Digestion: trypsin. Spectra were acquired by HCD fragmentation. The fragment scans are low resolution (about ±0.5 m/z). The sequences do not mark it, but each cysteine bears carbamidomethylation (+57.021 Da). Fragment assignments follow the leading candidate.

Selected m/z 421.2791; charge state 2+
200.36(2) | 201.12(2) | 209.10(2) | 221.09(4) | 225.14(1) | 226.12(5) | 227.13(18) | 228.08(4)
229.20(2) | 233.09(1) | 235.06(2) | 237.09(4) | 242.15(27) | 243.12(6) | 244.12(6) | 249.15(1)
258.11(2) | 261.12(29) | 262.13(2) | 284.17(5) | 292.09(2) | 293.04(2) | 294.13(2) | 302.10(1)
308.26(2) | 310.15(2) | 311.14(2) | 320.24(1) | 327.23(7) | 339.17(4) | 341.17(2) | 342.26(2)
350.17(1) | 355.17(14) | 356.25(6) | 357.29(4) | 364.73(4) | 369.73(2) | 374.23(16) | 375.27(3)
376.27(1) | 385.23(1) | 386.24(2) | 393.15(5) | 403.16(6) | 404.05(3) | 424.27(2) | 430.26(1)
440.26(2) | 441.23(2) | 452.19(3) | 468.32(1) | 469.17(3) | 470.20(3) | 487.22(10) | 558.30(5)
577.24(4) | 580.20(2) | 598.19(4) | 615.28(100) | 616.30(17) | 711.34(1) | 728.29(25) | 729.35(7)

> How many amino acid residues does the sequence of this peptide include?
A total of 8 residues.

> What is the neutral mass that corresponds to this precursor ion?
840.544 Da. Working: subtract the proton mass 1.00728 from the m/z, then multiply by 2.

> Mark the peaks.
m/z 261.12: y2 +NK
m/z 374.23: y3 +L
m/z 487.22: y4 +L
m/z 558.30: y5 +A
m/z 615.28: y6 +G
m/z 728.29: y7 +L
m/z 364.73: y7++
m/z 227.13: b2 +LL
m/z 284.17: b3 +G
m/z 355.17: b4 +A
m/z 209.10: b2-H2O
m/z 327.23: a4
m/z 440.26: a5
m/z 375.27: y3 13C
m/z 616.30: y6 13C
m/z 729.35: y7 13C

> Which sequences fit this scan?
LLGALLNK (0.99)

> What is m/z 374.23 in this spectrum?
Ion: y3. m/z: 374.23. Corresponds to the last 3 residues (LNK), charge 1+.

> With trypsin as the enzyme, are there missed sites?
No, none.

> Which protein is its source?
Putative tyrosine-protein kinase YveL (yveL, P71051), residues 209 to 216.